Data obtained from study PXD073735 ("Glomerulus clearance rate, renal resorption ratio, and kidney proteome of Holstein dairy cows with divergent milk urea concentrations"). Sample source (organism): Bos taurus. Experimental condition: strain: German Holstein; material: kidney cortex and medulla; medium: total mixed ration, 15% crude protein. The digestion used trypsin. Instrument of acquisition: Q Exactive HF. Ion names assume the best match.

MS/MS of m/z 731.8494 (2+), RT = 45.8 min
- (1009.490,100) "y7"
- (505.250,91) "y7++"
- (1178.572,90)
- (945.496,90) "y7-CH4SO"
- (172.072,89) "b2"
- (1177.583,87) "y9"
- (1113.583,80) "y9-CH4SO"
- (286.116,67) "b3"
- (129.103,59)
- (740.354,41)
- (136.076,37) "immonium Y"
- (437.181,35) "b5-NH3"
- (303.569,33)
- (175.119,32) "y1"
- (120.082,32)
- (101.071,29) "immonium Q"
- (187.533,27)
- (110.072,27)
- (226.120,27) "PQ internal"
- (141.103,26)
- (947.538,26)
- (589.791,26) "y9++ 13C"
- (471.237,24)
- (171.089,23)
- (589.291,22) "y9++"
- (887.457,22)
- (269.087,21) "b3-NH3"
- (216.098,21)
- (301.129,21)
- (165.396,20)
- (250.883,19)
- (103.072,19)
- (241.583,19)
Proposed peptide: NGNPAPQIM[+15.9949]WYR
Certainty: fairly high
Could also be: none close
Modified residues: oxidation on M9
Monoisotopic mass: 1461.6823 Da
Explained intensity: 60%
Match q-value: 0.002
Source protein: Basal cell adhesion molecule (BCAM, Q9MZ08)
Protein positions: 176-187
Taxon: Bos taurus
Measured neutral mass: 1461.684 Da
Order not shown by the fragments: N1-G2, P4-A5, P6-Y11